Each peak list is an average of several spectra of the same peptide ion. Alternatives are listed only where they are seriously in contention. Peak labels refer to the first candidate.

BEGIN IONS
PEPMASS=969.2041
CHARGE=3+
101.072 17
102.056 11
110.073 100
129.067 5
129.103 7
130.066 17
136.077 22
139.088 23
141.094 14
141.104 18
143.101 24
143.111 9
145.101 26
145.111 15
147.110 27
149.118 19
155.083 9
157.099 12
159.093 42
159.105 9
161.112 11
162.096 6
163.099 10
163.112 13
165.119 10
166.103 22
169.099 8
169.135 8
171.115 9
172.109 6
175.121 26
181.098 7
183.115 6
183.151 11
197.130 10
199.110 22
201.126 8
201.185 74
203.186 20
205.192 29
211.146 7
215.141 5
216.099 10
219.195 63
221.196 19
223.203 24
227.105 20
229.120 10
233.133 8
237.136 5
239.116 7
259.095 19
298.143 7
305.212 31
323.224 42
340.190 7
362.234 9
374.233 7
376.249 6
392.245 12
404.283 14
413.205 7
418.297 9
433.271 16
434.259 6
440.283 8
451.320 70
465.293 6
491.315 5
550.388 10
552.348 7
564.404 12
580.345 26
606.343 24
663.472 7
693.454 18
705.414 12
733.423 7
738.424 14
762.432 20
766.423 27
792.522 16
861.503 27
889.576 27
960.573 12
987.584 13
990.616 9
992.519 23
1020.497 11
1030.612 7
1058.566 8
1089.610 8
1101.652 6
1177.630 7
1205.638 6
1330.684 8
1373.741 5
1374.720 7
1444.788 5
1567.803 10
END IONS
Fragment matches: y1+ +K[iTRAQ8plex] 451.320 | y2+ +I 564.404 | y3+ +E 693.454 | y4+ +V 792.522 | y5++ +H 465.293 | y6+ +T 1030.612 | y9+ +DDL 1373.741 | y10+ +A 1444.788 | b1+ +[iTRAQ8plex]-S 392.245 | b2+ +V 491.315 | b3+ +D 606.343 | b4+ +V 705.414 | b5+ +G 762.432 | b6+ +V 861.503 | b7+ +V 960.573 | b8+ +E 1089.610 | Imm-E 102.056 | Imm-H 110.073 | whole tag 305.212
ID: [iTRAQ8plex]-SVDVGVVESATLADDLTHVEIK[iTRAQ8plex] [high]
Modifications: an iTRAQ 8-plex tag on the N-terminus and an iTRAQ 8-plex tag on K22; Explained intensity: 25%

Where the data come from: The sample was taken from Escherichia coli. Fragmentation method: HCD.